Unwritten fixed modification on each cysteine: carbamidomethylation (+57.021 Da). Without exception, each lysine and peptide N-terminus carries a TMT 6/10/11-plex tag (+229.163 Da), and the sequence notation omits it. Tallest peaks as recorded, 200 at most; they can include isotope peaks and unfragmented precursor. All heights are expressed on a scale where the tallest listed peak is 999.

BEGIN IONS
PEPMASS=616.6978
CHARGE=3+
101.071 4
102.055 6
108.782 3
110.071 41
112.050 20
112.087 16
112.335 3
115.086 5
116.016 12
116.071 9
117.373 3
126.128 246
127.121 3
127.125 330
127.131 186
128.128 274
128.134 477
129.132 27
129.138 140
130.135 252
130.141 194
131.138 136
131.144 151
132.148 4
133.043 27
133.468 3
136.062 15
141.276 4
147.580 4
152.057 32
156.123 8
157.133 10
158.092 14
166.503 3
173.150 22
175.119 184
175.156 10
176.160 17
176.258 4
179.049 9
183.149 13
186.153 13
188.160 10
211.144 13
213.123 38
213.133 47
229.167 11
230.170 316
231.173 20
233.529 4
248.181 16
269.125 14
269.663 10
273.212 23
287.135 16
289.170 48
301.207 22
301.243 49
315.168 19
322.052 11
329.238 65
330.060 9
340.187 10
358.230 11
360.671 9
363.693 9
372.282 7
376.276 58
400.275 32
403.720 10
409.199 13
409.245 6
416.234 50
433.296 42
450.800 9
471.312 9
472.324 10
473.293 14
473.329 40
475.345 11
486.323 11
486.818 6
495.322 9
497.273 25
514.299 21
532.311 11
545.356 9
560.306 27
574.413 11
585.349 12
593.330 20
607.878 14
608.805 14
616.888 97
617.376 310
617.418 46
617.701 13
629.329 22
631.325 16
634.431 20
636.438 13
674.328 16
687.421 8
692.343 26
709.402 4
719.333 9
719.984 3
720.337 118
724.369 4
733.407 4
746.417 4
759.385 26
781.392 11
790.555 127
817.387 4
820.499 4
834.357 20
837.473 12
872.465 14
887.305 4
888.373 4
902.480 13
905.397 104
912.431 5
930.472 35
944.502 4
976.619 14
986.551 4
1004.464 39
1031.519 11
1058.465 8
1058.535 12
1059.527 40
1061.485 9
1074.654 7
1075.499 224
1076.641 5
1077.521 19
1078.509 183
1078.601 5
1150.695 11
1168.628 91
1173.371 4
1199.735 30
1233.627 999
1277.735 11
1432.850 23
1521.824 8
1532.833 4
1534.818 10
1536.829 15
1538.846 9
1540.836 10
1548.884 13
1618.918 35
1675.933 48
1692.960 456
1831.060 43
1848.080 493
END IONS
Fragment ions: 101.071 (imm Q) | 126.128 (reporter) | 127.121 (reporter) | 127.125 (reporter) | 127.131 (reporter) | 128.128 (reporter) | 128.134 (reporter) | 129.132 (reporter) | 129.138 (reporter) | 130.135 (reporter) | 130.141 (reporter) | 131.138 (reporter) | 131.144 (reporter) | 132.148 (reporter M+1) | 230.170 (cleaved tag) | 231.173 (cleaved tag M+1) | 273.212 (a1) | 301.207 (b1) | 376.276 (y1) | 416.234 (b2) | 433.296 (y2) | 545.356 (y6^2) | 631.325 (b4) | 759.385 (b5) | 790.555 (y3) | 872.465 (b6) | 976.619 (y5) | 1058.535 (b8) | 1432.850 (y9) | 1848.080 (parent)
Plausible peptides:
1) ADTNQLADKGK, 90%
Share of listed intensity explained: 45%
Bonds covered: 8 of 10
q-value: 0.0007
Protein: Trans-Golgi network integral membrane protein 2 (TGOLN2, O43493)
Taxon: Homo sapiens
Observed mass: 1847.072 Da
Order not shown by the fragments: T3-N4, A7-D8

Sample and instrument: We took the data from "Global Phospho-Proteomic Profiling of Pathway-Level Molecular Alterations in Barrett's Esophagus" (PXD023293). This sample is of Homo sapiens origin. The sample: material: esophageal biopsy; multiplexed: Barrett's esophagus, paired adjacent normal and non-Barrett's control biopsies. Proteolysis was carried out with trypsin. For these measurements the instrument was Q Exactive HF-X. The peak lists were processed by MaxQuant, which moves fragments of known charge to their 1+ m/z.